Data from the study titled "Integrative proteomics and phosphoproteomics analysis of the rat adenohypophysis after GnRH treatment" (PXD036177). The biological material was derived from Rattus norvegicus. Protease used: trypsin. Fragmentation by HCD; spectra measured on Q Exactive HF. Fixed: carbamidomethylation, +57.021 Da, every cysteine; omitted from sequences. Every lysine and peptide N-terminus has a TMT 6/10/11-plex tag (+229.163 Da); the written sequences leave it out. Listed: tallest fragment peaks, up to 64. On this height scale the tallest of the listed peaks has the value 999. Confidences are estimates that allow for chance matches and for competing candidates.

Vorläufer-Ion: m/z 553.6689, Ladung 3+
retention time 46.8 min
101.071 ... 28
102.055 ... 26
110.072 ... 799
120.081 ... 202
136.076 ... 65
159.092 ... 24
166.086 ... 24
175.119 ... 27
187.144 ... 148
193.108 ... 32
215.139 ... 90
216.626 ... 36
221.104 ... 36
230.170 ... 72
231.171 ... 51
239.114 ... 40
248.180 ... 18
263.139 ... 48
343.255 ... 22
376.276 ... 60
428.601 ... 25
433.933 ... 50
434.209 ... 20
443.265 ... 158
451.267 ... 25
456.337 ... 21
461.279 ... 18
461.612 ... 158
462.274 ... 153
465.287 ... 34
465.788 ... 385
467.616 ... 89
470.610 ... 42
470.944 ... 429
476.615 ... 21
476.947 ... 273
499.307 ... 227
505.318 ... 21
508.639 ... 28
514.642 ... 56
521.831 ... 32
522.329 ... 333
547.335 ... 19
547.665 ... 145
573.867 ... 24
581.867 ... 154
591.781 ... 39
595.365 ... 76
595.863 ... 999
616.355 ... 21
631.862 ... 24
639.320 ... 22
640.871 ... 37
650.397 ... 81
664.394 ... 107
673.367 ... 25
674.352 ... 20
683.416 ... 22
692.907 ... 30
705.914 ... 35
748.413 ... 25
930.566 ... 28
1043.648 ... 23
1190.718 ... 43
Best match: EKVDIFHTLV [99%]
Modified residues: only the fixed ones
Formula: C72[13C]8H129N15[15N]2O20
Calculated monoisotopic mass: 1657.9809 Da
Error: +2.4 ppm
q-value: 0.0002
From protein: Intraflagellar transport 27 (Ift27, A0A8I5ZYK4)
Species: Rattus norvegicus
Residues the ladder does not order: E1-D4, L9-V10
Fragment annotation: 102.06 -> Imm-E, 110.07 -> Imm-H, 120.08 -> Imm-F, 187.14 -> internal TL-CO, 215.14 -> internal TL, 221.10 -> internal HT-H2O, 230.17 -> cleaved tag, 231.17 -> y2, 239.11 -> internal HT, 451.27 -> y4-H2O, 465.79 -> b4++, 522.33 -> b5++, 547.67 -> prec-H2O+++, 595.86 -> b6++, 664.39 -> b7++, 705.91 -> b8-H2O++, 930.57 -> b4, 1043.65 -> b5, 1190.72 -> b6